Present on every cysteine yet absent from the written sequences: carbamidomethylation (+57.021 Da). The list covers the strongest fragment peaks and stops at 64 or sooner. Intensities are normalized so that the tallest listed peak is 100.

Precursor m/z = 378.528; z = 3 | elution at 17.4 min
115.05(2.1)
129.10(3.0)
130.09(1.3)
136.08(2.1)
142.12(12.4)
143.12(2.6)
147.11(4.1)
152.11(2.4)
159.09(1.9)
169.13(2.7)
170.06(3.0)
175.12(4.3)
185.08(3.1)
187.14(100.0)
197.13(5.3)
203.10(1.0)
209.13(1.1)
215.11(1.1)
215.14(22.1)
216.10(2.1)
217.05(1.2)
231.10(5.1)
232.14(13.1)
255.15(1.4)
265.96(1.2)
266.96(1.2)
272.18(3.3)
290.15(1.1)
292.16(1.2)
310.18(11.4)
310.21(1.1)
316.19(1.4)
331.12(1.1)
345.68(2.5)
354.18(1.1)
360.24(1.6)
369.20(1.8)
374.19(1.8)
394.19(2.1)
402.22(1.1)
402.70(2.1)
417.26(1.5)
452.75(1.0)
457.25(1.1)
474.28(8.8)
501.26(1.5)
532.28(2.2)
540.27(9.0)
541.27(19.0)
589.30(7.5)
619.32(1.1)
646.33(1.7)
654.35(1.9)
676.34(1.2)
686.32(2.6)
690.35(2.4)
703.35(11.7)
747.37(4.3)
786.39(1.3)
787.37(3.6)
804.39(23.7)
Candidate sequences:
#1 WIASGSK(+114.04)DR - highly likely
Molecular formula: C48H76N16O16 | Monoisotopic mass: 1132.5625 Da | Intensity explained: 4% | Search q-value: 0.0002 | Order not shown by the fragments: W1-S4
Peaks accounted for: 175.12: y1, 290.15: y2, 532.28: y3, 619.32: y4, 676.34: y5, 272.18: a2, 159.09: imm(W)

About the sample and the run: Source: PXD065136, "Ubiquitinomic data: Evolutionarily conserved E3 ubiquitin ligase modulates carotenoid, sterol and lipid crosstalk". Organism: Phaffia rhodozyma. Sample conditions: strain: CBS 6938; genotype: wild type; material: cells; time: 12 h culture; extract: K-ε-GG ubiquitin remnant peptide enrichment. The proteins were cleaved with trypsin. Instrument and fragmentation method: Q Exactive HF-X, HCD.